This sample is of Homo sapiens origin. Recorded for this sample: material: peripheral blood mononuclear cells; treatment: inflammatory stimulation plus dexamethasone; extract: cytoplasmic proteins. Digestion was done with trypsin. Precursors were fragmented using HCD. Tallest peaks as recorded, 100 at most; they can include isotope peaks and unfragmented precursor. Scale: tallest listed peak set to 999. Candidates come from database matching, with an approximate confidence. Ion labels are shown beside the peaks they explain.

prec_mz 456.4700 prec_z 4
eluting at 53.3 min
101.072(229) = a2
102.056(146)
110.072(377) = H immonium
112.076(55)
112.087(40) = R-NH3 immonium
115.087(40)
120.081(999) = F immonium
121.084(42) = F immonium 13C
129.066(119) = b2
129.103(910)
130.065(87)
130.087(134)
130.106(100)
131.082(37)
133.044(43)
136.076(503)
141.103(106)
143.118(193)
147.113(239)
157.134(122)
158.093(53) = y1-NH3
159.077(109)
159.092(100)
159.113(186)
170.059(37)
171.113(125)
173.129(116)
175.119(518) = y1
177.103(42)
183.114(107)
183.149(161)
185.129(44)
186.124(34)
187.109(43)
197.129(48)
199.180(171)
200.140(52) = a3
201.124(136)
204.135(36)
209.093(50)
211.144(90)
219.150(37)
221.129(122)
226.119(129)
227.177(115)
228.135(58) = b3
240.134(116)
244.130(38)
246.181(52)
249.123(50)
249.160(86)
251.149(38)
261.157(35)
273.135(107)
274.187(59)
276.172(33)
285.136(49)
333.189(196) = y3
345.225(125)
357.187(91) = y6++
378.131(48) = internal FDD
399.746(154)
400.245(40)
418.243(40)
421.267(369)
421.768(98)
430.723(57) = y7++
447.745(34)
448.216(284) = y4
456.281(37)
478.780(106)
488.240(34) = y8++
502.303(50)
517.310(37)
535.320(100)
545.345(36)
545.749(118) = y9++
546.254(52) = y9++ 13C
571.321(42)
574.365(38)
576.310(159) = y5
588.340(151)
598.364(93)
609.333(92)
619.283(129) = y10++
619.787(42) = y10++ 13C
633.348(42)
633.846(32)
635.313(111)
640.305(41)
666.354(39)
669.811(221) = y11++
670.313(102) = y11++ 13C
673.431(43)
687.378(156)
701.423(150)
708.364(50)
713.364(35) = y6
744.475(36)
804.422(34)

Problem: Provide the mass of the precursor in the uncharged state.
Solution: From (m/z − 1.00728) × 4 we get 1821.851 Da.

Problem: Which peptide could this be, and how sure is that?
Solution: GAVASVTFDDFHKN[+0.9840]SAR
Chance of being right: 90%